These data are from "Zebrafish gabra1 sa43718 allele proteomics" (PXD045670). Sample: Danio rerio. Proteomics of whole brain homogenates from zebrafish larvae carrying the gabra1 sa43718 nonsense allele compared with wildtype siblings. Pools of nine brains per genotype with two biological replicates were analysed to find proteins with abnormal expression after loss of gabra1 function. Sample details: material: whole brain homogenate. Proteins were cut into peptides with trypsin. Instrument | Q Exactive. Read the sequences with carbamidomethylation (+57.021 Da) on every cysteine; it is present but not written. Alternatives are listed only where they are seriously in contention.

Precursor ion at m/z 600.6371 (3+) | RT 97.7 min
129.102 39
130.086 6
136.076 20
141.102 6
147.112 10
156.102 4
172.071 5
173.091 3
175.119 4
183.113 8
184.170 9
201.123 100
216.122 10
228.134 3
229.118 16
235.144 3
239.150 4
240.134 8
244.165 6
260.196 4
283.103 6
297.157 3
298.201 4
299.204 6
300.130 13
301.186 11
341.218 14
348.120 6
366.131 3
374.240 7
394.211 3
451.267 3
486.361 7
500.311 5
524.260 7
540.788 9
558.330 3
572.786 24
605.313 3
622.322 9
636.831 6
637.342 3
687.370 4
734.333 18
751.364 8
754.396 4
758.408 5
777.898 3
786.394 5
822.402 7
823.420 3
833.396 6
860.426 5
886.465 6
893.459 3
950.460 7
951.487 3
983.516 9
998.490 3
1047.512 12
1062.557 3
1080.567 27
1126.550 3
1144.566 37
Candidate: DLNGQKPPGAAEQM[Oxidation]TVK (0.99)
Modifications: oxidation on M14
Precursor error: +0.6 ppm
Matched intensity: 68%
Bond coverage: 9 of 16
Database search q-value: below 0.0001
Organism: Danio rerio
Observed mass: 1798.889 Da
Stretches of unproven order: D1-L2, N3-Q5, G9-A10, Q13-V16
Interpreted peaks:
147.112 y(1)
622.322 y(5)
751.364 y(6)
822.402 y(7)
950.460 y(9)
1047.512 y(10)
524.260 y(10)++
1144.566 y(11)
572.786 y(11)++
636.831 y(12)++
786.394 y(15)++
229.118 b(2)
129.102 y(1)-H2O
130.086 y(1)-NH3
687.370 y(6)-CH4SO
734.333 y(6)-NH3
758.408 y(7)-CH4SO
886.465 y(9)-CH4SO
983.516 y(10)-CH4SO
1080.567 y(11)-CH4SO
1126.550 y(11)-H2O
540.788 y(11)-CH4SO++
754.396 y(15)-CH4SO++
201.123 a(2)
172.071 int. NG
228.134 int. LN
297.157 int. PGAA
300.130 int. NGQ
394.211 int. PPGAA
451.267 int. QKPP